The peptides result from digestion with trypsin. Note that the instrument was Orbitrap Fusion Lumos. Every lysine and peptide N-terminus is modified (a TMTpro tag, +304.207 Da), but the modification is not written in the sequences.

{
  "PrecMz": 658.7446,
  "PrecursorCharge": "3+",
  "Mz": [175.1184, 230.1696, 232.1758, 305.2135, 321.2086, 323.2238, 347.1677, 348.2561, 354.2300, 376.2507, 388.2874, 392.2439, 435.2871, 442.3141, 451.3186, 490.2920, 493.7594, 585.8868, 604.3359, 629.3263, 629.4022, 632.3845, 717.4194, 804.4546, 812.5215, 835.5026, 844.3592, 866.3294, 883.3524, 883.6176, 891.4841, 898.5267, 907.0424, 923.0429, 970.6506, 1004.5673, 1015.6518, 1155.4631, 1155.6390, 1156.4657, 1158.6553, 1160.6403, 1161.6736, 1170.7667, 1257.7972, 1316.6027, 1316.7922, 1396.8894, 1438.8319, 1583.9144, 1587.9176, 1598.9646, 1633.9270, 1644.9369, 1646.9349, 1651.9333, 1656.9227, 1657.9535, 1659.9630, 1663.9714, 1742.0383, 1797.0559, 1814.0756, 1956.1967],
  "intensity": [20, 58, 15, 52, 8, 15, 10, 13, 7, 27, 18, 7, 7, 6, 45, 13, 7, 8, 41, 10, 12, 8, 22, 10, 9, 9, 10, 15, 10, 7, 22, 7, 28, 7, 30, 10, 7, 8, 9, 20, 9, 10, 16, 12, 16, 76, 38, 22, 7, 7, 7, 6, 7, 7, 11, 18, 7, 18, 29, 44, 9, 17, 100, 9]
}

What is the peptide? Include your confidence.
ANNLSSLSKK (prob. 99%)

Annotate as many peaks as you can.
- y1, 451.3186
- y2, 883.6176
- y2++, 442.3141
- y3, 970.6506
- y5, 1170.7667
- y5++, 585.8868
- y6, 1257.7972
- y6++, 629.4022
- y9, 1598.9646
- b1, 376.2507
- b2, 490.2920
- b3, 604.3359
- b4, 717.4194
- b5, 804.4546
- b6, 891.4841
- b7, 1004.5673
- a1, 348.2561
- intact tag, 305.2135

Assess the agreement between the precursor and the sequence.
The error is +1.4 ppm, given a calculated m/z of 658.7436.

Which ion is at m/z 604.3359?
Ion: b3. m/z: 604.3359. Corresponds to the first 3 residues (ANN), charge 1+.

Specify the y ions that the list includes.
y1, y2, y3, y5, y6 and y9.